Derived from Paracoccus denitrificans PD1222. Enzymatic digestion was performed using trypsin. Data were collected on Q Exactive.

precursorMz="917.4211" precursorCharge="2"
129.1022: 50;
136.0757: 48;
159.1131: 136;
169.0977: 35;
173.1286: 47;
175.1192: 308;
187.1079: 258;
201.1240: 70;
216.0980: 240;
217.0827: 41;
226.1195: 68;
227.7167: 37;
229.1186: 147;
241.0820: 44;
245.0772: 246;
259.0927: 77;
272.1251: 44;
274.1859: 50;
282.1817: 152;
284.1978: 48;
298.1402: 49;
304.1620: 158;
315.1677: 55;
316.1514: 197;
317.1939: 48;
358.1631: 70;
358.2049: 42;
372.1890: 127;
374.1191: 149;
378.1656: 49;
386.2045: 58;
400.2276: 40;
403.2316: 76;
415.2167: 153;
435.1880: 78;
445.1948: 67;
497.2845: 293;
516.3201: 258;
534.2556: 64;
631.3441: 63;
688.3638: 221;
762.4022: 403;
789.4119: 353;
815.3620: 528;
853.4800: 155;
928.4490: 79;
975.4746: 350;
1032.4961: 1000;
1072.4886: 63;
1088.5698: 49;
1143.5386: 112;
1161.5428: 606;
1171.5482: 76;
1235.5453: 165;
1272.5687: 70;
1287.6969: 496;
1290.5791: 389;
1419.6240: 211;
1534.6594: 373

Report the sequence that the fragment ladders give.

Precursor m/z = 917.4211, charge = 2+, neutral mass = 1832.828 Da.

For the y series, read from the C-terminus and start from water plus a proton (19.018):
y1 175.1192: +156.1014 = R
y2 304.1620: +129.0428 = E
y3 403.2316: +99.0696 = V
y4 516.3201: +113.0885 = L/I
y5 631.3441: +115.0240 = D
y6 688.3638: +57.0197 = G
y7 789.4119: +101.0481 = T
y ion 975.4746: +186.0627 = maybe W, or A + D, or E + G; order not shown
y ion 1032.4961: +57.0215 = G
y ion 1161.5428: +129.0467 = E
y ion 1290.5791: +129.0363 = E
y ion 1419.6240: +129.0449 = E
y ion 1534.6594: +115.0354 = D
Last y ion to MH+: 299.18 = maybe L/I + W; order not shown

b series read N-terminus first; origin at a proton (1.007):
b2 187.1079: +186.1006 = maybe S + V; order not shown
b4 415.2167: +228.1088 = maybe D + L/I, or E + V, or M + P; order not shown

The complement of y 1534.6594 lies 113.07 from b 187.1079: L/I

Reading, N- to C-terminus: [gap 186.1006]LDEEEG[gap 186.0627]TGDLVER (unresolved stretches are given as masses). Mass does not tell L from I, so L stands for either.

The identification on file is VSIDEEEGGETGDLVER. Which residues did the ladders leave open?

- VS: calculated 186.100, observed 186.1006
- GE: calculated 186.064, observed 186.0627
Total: 1832.828 Da calculated, 1832.828 Da from the precursor.

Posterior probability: 99%
Ion assignments: 175.1192 (y1), 304.1620 (y2), 403.2316 (y3), 516.3201 (y4), 631.3441 (y5), 688.3638 (y6), 789.4119 (y7), 975.4746 (y9), 1032.4961 (y10), 1161.5428 (y11), 1290.5791 (y12), 1419.6240 (y13), 1534.6594 (y14), 187.1079 (b2), 415.2167 (b4), 386.2045 (y3-NH3), 1143.5386 (y11-H2O), 1272.5687 (y12-H2O), 815.3620 (y15-H2O^2), 169.0977 (b2-H2O), 282.1817 (b3-H2O), 159.1131 (a2), 173.1286 (SI-CO internal), 201.1240 (SI internal), 217.0827 (DE-CO internal), 229.1186 (ID internal), 241.0820 (EE-H2O internal), 245.0772 (DE internal), 259.0927 (EE internal), 298.1402 (SID-H2O internal), 316.1514 (SID internal), 358.1631 (IDE internal), 374.1191 (DEE internal), 445.1948 (SIDE internal)
Probably co-isolated: SQVALVYGQM(+15.99)NEPPGAR (2+), giving 216.0980 (b2), 315.1677 (b3), 400.2276 (y4), 497.2845 (y5), 1072.4886 (y10), 1235.5453 (y11)